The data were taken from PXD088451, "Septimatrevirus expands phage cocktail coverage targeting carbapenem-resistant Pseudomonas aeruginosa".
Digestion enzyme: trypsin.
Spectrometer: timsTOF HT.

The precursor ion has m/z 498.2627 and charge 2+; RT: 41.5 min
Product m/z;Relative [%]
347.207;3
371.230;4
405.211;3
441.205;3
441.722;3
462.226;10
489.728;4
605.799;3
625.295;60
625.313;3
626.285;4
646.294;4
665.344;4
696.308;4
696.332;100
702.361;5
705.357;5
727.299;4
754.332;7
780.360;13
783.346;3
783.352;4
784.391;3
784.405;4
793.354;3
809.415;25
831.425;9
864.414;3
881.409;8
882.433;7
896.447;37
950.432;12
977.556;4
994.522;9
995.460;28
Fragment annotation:
y3	347.207
y5	625.295
y6	696.332
y7	809.415
y7 2+	405.211
y8	896.447
b4	371.230
Candidate peptides:
* VSIAYDATR	secure
Modified residues: none | Calculated mass: 994.5084 Da | Mass error: +2.5 ppm | Bonds covered: 5 of 8 | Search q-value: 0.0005 | Order taken from the database: Y5-D6, A7-R9